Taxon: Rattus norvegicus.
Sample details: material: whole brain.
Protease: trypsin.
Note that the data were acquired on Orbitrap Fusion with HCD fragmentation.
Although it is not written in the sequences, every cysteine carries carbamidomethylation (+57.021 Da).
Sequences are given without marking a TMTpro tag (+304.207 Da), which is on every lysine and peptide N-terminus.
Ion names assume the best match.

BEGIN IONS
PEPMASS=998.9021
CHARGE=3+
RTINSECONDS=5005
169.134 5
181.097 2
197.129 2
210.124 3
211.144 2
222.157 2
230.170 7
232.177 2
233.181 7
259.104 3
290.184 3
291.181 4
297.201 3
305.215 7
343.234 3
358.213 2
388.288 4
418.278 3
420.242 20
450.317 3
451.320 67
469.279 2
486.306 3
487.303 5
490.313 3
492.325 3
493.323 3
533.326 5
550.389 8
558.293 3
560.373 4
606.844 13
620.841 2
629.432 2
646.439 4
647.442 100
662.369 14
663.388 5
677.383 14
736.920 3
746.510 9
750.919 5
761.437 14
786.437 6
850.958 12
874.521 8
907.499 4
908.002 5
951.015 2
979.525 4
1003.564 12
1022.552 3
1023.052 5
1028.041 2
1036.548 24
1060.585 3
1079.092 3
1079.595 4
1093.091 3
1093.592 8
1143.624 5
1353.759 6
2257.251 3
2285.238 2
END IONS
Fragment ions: {"169.134": "int VP-28", "197.129": "int VP", "211.144": "int PL", "259.104": "int SGN", "305.215": "cleaved tag", "358.213": "int PLF", "420.242": "b1", "451.320": "y1", "533.326": "b2", "550.389": "y2", "558.293": "int PLFAE", "629.432": "y3-18", "647.442": "y3", "662.369": "b3", "746.510": "y4", "761.437": "b4", "874.521": "b5", "1003.564": "b6", "1060.585": "b7", "1143.624": "b8-64", "1353.759": "b10-64"}
Rank 1: DIEVLEGM[+15.9949]PLFAELSGNLVPVK
Confidence: highly likely
Modifications: oxidation on M8
Calculated mass: 2993.6644 Da
Precursor error: +6.7 ppm
Explained intensity: 59%
Bond coverage: 11 of 21
Protein: Ankyrin 1 (Ank1, A0A8I5ZJ94)
Residues: 1325-1346